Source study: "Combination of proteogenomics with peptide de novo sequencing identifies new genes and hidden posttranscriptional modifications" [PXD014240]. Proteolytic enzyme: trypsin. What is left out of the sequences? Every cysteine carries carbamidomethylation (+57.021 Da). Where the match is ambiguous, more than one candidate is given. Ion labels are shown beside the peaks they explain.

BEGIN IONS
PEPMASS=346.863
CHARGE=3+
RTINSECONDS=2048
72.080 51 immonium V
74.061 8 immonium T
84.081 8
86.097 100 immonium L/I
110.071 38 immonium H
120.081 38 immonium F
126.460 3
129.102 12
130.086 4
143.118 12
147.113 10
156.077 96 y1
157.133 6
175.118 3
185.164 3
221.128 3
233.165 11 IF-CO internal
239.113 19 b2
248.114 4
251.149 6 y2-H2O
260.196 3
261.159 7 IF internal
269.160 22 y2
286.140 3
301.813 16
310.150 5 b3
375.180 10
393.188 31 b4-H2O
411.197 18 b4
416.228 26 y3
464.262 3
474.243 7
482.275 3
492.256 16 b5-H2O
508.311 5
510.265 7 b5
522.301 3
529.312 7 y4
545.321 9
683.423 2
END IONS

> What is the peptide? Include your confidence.
HTATVIFIH
Confidence: very strong
Close rivals: none in contention

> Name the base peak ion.
The signal at m/z 86.097 is annotated immonium L/I: the immonium ion of leucine or isoleucine.

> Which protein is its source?
Acyl-protein thioesterase 1 (SMACR_05471, A0A8S8ZH91), residues 18 to 26.

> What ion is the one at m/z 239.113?
What appears at m/z 239.113 is b2, namely the first 2 residues (HT), charge 1+.